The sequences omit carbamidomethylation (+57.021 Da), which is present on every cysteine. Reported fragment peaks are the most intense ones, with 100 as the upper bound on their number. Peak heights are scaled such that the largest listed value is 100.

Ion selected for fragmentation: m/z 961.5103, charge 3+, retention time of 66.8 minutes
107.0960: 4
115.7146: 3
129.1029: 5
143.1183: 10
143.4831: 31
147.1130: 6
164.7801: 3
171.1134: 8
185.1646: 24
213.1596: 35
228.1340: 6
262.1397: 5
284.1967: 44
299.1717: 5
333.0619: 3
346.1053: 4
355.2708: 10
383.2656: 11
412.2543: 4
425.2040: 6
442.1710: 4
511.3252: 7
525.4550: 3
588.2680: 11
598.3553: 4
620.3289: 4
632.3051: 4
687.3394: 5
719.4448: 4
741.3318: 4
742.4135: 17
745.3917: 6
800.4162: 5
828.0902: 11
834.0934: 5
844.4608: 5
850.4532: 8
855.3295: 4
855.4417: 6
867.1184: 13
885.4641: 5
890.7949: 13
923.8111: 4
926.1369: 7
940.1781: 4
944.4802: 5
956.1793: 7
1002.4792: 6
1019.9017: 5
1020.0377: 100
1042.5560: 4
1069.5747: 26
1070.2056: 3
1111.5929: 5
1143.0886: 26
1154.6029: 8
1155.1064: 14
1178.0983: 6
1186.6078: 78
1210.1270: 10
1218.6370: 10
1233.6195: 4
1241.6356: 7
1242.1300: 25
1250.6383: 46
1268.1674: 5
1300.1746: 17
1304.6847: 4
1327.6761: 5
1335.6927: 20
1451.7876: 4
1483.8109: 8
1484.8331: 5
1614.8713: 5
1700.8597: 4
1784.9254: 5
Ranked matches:
1. LVAVQSM(+15.99)VPLETDVRLLSDIVYYDK, probability 0.99
Formula: C130H212N30O41S
Calculated mass: 2881.5147 Da
Matched intensity: 78%
Bond coverage: 16 of 24
Neutral mass: 2881.509 Da
Order not fixed by the main ion series: L1-V2, P9-E11, T12-D13, V14-L17, S18-D19
Identified fragments: 129.1029 [y1-H2O], 143.1183 [internal VA-CO], 147.1130 [y1], 171.1134 [internal VA], 185.1646 [a2], 213.1596 [b2], 228.1340 [internal VQ], 262.1397 [y2], 284.1967 [b3], 299.1717 [internal AVQ], 355.2708 [a4], 383.2656 [b4], 425.2040 [y3], 511.3252 [b5], 588.2680 [y4], 598.3553 [b6], 687.3394 [y5], 742.4135 [y12++], 745.3917 [b7], 800.4162 [y6], 844.4608 [b8], 850.4532 [y14++], 867.1184 [y22+++], 890.7949 [y23+++], 940.1781 [p-CH4SO+++], 1002.4792 [y8], 1020.0377 [y17++], 1069.5747 [y18++], 1143.0886 [y19++], 1154.6029 [y20-CH4SO++], 1155.1064 [y20-CH4SO++ isotope], 1178.0983 [y20-NH3++], 1186.6078 [y20++], 1218.6370 [y21-CH4SO++], 1241.6356 [y21-H2O++], 1242.1300 [y21-NH3++], 1250.6383 [y21++], 1268.1674 [y22-CH4SO++], 1300.1746 [y22++], 1335.6927 [y23++], 1483.8109 [y12]

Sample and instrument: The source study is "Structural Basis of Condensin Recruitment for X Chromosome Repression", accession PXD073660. Source species: Caenorhabditis elegans. Recorded for this sample: treatment: BS3 cross-linking; dose: 0.5 mM BS3; extract: in-gel trypsin digest of cross-linked bands. The protein sample was treated with trypsin for digestion. What were the spectra measured on? Orbitrap Ascend.